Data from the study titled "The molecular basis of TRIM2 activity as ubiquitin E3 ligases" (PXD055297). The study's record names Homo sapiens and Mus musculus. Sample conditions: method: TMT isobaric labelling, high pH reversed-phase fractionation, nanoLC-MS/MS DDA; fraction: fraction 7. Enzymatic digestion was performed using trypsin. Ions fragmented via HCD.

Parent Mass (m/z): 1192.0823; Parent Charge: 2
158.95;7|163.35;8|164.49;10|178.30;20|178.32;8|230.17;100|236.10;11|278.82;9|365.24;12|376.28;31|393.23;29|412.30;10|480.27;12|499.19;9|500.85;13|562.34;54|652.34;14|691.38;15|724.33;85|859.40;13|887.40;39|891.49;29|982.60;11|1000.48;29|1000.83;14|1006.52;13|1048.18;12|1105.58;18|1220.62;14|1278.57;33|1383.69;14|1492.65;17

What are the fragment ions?
230.17 tag ion; 365.24 a(1)+; 376.28 y(1)+; 393.23 b(1)+; 480.27 b(2)+; 562.34 y(3)+; 691.38 y(4)+; 724.33 b(4)+; 859.40 a(5)+; 887.40 b(5)+; 891.49 y(6)+; 1000.48 b(6)+; 1006.52 y(7)+; 1105.58 y(8)+; 1220.62 y(9)+; 1278.57 b(8)+; 1383.69 y(10)+; 1492.65 b(10)+

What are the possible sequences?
{"(+229.16)-YSEDYLYDVDSLEGEK(+229.16)": "99%"}

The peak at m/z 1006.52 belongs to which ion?
The peak at m/z 1006.52 is y(7)+: the last 7 residues (DSLEGEK), charge 1+.

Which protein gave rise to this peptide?
Neurite extension and migration factor (NEXMIF, Q5QGS0, Homo sapiens), residues 488 to 503; it is shared, with other genes numbering 1.